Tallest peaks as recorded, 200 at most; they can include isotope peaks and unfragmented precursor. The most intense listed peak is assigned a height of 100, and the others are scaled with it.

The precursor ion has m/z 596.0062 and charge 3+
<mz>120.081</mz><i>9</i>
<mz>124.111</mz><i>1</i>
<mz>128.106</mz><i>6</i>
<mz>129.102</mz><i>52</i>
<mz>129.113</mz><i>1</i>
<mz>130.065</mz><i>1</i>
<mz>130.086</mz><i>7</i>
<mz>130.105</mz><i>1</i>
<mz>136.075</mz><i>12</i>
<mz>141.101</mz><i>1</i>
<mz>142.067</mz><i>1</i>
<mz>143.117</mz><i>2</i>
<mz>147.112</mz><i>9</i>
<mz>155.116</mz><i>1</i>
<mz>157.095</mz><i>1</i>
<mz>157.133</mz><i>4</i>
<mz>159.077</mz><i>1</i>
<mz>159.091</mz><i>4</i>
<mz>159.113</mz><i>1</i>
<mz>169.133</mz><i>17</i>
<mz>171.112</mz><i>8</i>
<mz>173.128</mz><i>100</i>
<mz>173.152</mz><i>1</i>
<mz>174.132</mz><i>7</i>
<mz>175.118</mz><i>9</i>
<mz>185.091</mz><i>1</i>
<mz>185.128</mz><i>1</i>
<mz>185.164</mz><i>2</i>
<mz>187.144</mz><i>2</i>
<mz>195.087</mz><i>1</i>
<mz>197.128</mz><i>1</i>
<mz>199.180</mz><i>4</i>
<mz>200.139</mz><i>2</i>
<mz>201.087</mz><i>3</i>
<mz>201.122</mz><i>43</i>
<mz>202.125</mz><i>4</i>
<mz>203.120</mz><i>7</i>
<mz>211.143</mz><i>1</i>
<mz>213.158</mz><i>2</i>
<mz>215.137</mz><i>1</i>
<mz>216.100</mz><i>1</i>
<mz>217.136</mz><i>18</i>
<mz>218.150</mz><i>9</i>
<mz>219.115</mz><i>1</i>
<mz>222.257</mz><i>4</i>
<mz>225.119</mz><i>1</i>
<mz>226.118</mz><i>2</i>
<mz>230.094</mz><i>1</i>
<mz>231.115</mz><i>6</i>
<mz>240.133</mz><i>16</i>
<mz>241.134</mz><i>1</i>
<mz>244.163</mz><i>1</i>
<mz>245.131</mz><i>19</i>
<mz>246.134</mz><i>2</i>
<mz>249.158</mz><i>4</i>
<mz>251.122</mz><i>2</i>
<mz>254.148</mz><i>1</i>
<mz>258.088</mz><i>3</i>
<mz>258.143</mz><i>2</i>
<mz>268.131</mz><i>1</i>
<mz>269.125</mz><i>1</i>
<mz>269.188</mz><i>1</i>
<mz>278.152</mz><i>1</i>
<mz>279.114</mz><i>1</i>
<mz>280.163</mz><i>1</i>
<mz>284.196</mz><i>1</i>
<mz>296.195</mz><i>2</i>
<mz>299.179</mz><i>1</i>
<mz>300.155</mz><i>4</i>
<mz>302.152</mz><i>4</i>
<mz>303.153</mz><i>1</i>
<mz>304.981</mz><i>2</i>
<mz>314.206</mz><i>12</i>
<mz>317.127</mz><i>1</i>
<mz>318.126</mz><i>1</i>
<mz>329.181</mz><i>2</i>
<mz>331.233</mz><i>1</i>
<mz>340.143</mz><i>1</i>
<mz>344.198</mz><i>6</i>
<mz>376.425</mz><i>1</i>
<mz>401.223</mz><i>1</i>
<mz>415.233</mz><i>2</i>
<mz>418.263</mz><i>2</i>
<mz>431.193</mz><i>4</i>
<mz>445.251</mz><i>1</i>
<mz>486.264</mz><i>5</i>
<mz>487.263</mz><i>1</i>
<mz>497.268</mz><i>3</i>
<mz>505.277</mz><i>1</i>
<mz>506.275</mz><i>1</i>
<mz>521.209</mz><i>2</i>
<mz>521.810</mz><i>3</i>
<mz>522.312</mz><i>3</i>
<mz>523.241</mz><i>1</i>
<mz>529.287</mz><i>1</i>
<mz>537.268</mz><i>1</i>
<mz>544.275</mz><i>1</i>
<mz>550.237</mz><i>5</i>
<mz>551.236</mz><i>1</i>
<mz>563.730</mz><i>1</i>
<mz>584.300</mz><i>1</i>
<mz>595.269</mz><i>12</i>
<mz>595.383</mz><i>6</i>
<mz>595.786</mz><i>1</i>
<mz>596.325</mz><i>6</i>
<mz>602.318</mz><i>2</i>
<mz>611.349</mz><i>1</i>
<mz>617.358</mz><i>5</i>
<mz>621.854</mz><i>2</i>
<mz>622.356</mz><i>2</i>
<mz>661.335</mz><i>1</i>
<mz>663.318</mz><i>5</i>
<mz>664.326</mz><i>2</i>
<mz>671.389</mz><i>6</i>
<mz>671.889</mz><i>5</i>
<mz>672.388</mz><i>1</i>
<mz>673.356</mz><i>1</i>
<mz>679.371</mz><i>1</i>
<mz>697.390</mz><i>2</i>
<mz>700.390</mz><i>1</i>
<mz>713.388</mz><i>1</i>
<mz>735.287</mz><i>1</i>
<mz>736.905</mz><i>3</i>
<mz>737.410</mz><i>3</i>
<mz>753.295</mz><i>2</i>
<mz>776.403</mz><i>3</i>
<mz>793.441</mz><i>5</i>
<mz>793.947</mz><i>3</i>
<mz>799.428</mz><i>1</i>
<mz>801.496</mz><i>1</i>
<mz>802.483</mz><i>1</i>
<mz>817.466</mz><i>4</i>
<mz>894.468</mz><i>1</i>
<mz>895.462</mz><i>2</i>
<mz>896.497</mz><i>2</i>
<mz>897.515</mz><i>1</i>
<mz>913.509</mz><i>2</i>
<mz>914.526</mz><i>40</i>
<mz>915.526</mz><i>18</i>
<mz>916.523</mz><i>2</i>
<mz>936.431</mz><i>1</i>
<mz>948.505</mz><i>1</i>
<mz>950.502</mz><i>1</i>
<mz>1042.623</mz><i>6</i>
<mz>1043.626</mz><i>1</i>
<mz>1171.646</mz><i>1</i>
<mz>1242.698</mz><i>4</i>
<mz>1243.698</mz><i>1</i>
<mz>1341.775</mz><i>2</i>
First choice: TVLMVAEKPSLAQSIAK, 0.99
Mods: none
Elemental formula: C79H140N20O24S
Calculated mass: 1785.0070 Da
Bonds covered: 13 of 16
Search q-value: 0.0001
Organism: Mus musculus
Measured neutral mass: 1784.997 Da
Order not shown by the fragments: T1-V2, S10-L11, A12-Q13
Assigned peaks:
y1	147.112
y2	218.150
y3	331.233
y4	418.263
y6	617.358
y8	817.466
y9	914.526
y10	1042.623
y10^2+	521.810
y11	1171.646
y12	1242.698
y12^2+	621.854
y13	1341.775
y13^2+	671.389
y14^2+	736.905
y15^2+	793.441
b2	201.122
b3	314.206
b4	445.251
y1-H2O	129.102
y1-NH3	130.086
y2-H2O	200.139
y5-NH3	529.287
b3-H2O	296.195
a2	173.128
int. VA-CO	143.117
int. PS-CO	157.095
int. LA-CO	157.133
int. VA	171.112
int. PS	185.091
int. LA	185.128
int. VL-CO	185.164
int. AE	201.087
int. MV-CO	203.120
int. VL	213.158
int. LM-CO	217.136
int. MV	231.115
int. EK-H2O	240.133
int. LM	245.131
int. EK	258.143
int. VAE	300.155
int. MVA	302.152
int. AEK	329.181
int. VLM	344.198
int. LMVA	415.233
int. MVAE	431.193
int. PSLAQ	497.268
int. PSLAQS	584.300
a2 13C	174.132
b2 13C	202.125
int. EK-H2O 13C	241.134
int. LM 13C	246.134
int. MVA 13C	303.153
y10^2+ 13C	522.312
y12^2+ 13C	622.356
y13^2+ 13C	671.889
y13^2+ 13C2	672.388
y14^2+ 13C	737.410
y15^2+ 13C	793.947
y9 13C	915.526
y9 13C2	916.523
y10 13C	1043.626
y12 13C	1243.698

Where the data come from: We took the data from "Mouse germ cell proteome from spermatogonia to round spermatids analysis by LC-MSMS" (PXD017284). Species sampled: Mus musculus. The sample: material: male germ cells; fraction: fraction 5. For digestion, trypsin was used. Instrument = Q Exactive HF; fragmentation = HCD.